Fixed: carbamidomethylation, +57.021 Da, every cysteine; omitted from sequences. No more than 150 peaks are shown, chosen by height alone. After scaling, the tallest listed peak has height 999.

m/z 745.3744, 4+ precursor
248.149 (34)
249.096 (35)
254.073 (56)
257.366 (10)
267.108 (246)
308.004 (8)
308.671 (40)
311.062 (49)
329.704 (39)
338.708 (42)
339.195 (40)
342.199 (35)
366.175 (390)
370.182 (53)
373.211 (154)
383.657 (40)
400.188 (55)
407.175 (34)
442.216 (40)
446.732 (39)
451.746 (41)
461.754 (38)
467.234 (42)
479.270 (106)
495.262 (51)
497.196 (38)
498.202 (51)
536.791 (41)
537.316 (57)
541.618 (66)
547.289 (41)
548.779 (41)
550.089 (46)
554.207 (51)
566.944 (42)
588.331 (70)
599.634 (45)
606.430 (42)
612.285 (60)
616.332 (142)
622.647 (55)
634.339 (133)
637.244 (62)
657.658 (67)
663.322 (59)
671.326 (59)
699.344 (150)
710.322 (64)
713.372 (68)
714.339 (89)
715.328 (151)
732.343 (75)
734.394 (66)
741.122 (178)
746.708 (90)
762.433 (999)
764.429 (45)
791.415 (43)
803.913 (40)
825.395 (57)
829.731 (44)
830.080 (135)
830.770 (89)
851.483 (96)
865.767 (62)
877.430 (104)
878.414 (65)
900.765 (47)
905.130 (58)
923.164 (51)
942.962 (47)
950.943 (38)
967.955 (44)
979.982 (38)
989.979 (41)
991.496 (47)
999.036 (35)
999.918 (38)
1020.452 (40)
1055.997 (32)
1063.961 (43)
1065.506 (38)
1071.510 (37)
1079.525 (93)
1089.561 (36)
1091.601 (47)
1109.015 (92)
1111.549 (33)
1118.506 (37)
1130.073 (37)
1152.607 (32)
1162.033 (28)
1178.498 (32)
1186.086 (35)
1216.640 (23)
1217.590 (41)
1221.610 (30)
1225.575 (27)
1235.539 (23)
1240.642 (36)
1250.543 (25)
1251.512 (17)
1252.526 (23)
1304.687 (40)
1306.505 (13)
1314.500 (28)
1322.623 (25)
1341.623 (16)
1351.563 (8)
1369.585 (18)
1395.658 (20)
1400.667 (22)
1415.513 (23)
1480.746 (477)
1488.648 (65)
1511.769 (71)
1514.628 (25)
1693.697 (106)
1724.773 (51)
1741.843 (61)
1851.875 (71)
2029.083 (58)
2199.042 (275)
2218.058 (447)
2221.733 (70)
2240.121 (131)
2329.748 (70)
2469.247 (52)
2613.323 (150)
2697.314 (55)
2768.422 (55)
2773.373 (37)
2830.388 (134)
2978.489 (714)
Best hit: EHVKPLFNMEDKICFVNDPRPQHK (0.90)
Modifications: only the fixed ones | Precursor mass error: -0.2 ppm | Cleavages seen: 9 of 23 | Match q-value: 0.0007 | Source protein: Bleomycin hydrolase (Blmh, Q8R016) | Location: 256-279 | Protein's organism: Mus musculus | Observed mass: 2977.468 Da | Residues the ladder does not order: E1-H2, K4-F7, N8-M9, D11-I13, F15-V16, N17-D18, P19-K24
Marked peaks:
- y(6), 762.433
- y(8) +ND, 991.496
- y(11)++ +CFV, 699.344
- y(14)++ +DKI, 877.430
- y(21), 2613.323
- b(2) +EH, 267.108
- b(3) +V, 366.175
- b(7), 851.483
- b(9)++ +NM, 548.779
- b(10) +E, 1225.575
- b(13)++ +DKI, 791.415
- b(14) +C, 1741.843
- b(16)+++ +FV, 663.322
- b(18)++ +ND, 1109.015
- y(6)-NH3++, 373.211
- y(9)-H2O++, 536.791
- y(17)-NH3++, 1055.997
- y(19)-NH3++, 1186.086
- b(2)-H2O, 249.096
- b(9)-NH3, 1079.525
- b(11)-H2O, 1322.623
- b(14)-NH3, 1724.773
- b(18)-H2O, 2199.042
- precursor-NH3++++, 741.122
- CFV internal, 407.175
- PRPQ internal, 479.270
- PRPQH internal, 616.332

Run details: Material from Mus musculus was analysed. Experimental condition: material: sperm from caudal epididymis; time: 8 weeks old; multiplexed genotypes: Tmem232 knockout and wild type. Enzymatic digestion was performed using trypsin. Analysis was carried out on timsTOF Pro. These are deconvoluted peaks, so an ion of higher charge, the precursor included, can appear at its 1+ m/z.